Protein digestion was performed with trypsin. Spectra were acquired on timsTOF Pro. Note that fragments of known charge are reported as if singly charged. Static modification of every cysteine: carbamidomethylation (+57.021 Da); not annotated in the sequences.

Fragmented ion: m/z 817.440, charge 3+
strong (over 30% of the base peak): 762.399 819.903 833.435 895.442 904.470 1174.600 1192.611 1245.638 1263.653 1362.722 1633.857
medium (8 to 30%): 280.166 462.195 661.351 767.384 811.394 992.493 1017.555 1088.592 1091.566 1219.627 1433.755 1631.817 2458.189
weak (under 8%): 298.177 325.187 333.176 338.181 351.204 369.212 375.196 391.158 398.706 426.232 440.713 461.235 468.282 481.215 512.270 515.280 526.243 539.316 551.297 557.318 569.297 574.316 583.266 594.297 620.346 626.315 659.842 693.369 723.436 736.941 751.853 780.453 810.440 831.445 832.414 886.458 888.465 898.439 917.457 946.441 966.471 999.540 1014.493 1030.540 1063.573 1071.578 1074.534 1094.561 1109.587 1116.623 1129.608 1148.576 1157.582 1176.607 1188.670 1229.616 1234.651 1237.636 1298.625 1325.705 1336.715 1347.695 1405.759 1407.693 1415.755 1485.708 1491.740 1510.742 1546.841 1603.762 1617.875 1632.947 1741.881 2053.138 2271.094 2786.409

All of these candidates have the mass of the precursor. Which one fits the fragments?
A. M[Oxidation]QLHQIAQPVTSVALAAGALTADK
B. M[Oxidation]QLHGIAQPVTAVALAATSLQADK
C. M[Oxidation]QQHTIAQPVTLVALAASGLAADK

Option: B; peptide: M[Oxidation]QLHGIAQPVTAVALAATSLQADK.

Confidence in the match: secure, 99%
Annotation:
1245.638: b_12-H2O+
895.442: b_8+
904.470: y_9+
833.435: y_8+
1263.653: b_12+
1174.600: b_11-H2O+
1192.611: b_11+
762.399: y_7+
1362.722: b_13+
1433.755: b_14+
1091.566: b_10+
1088.592: y_11+
661.351: y_6+
1017.555: y_10+
992.493: b_9+
767.384: b_7+
280.166: PVT-H2O internal
298.177: PVT internal
1063.573: a_10+
1617.875: b_16+
1415.755: b_14-H2O+
1546.841: b_15+
461.235: y_4+
1405.759: a_14+
333.176: y_3+
886.458: y_9-H2O+
526.243: b_4+
468.282: PVTAV internal
325.187: b_3-CH4SO+
1074.534: b_10-NH3+
539.316: PVTAVA internal
583.266: b_5+
574.316: y_5+
369.212: PVTA internal
831.445: b_8-CH4SO+
999.540: y_10-H2O+
426.232: QPVT internal